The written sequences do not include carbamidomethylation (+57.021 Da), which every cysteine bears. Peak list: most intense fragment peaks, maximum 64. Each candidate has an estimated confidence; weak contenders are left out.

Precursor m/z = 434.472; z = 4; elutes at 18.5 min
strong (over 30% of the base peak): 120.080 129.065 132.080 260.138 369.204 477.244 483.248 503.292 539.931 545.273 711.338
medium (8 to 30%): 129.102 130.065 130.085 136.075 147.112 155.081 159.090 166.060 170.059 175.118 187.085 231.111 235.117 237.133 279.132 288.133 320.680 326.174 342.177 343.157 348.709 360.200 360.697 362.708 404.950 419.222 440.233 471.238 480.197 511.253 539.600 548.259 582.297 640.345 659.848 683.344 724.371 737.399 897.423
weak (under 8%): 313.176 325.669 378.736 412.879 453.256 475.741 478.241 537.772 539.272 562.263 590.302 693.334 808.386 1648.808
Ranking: {"TWEARPQEPHSQLR": "high"}
Formula: C75H115N25O23
Bonds covered: 7 of 13
Protein match: Serine/threonine-protein phosphatase 2A regulatory subunit sur-6 (sur-6, G5EDR3)
Position in protein: 419-432
Order not shown by the fragments: A4-E8, S11-L13
Fragment matches: immonium W (159.090), y1 (175.118), internal PH (235.117), a2 (260.138), b2 (288.133), y5++ (320.680), y6-H2O++ (360.200), y6-NH3++ (360.697), y6++ (369.204), y11+++ (440.233), internal ARPQ (453.256), y12+++ (483.248), y4 (503.292), y9-NH3++ (537.772), y13+++ (545.273), b9++ (548.259), y5 (640.345), y11++ (659.848), y12++ (724.371), y6 (737.399)

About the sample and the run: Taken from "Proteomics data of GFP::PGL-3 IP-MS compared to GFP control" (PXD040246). Organism(s): Caenorhabditis elegans. Sample conditions: material: embryos; treatment: heat stress (26 °C); extract: GFP-Trap immunoprecipitation. Peptides were produced with trypsin as the protease. Mass spectrometer Orbitrap Exploris 480, fragmentation HCD.